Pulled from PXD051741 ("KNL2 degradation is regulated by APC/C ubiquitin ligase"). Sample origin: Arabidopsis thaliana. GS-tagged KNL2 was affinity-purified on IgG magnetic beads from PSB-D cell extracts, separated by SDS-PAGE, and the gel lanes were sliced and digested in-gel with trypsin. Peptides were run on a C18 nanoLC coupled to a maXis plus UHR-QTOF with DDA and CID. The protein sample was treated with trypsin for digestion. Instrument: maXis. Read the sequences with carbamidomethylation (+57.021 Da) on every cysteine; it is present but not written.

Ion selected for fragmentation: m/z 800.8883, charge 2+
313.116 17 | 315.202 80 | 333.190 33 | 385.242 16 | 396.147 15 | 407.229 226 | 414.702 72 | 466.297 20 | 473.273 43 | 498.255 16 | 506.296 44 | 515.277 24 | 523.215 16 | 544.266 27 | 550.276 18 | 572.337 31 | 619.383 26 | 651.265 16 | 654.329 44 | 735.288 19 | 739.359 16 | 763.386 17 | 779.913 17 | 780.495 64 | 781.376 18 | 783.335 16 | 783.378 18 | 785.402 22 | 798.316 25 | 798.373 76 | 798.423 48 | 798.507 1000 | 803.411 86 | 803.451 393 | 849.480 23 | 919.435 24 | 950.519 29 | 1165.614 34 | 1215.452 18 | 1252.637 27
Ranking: {"SSSSSSQTTELVPYK": "99%"}
Mods: none
Chemical formula: C67H109N17O28
Monoisotopic mass: 1599.7628 Da
Backbone bonds with an ion: 7 of 14
Observed mass: 1599.762 Da
Cleavage: one end was not made by the enzyme
Identified fragments:
407.23	y3
506.30	y4
1165.61	y10
950.52	y8
1252.64	y11
619.38	y5
849.48	y7
735.29	b8-17
651.27	b7